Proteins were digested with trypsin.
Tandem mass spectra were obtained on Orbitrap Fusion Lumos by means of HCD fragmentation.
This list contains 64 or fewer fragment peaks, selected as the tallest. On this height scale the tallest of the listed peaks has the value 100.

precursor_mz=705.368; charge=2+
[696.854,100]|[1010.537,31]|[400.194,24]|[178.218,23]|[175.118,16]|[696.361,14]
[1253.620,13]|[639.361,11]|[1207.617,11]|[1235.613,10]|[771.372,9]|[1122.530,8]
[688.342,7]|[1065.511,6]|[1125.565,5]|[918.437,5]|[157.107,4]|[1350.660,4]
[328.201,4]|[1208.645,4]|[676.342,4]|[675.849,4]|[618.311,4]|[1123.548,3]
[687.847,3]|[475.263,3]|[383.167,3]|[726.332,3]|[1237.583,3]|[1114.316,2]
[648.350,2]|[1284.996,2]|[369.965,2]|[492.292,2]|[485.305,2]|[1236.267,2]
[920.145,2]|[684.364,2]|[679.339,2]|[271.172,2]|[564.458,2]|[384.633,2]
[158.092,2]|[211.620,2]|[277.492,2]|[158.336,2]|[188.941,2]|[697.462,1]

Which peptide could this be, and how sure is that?
  RQDK(gg)EFFGLR, 99%

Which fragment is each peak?
175.118: y1
492.292: y4
639.361: y5
1010.537: y7
1125.565: y8
1253.620: y9
400.194: b3
771.372: b5
918.437: b6
1065.511: b7
1122.530: b8
1235.613: b9
618.311: b9^2+
157.107: y1-H2O
158.092: y1-NH3
271.172: y2-NH3
328.201: y3-NH3
475.263: y4-NH3
383.167: b3-NH3
1207.617: a9
696.361: prec-H2O^2+
696.854: prec-NH3^2+

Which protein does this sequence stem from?
E3 ubiquitin-protein ligase RNF213 (RNF213, Q63HN8), residues 2945 to 2954.

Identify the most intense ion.
The m/z 696.854 peak is prec-NH3^2+, meaning the whole peptide after loss of ammonia.

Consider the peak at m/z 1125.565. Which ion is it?
m/z 1125.565 is labelled y8, which refers to the last 8 residues (DKEFFGLR), charge 1+.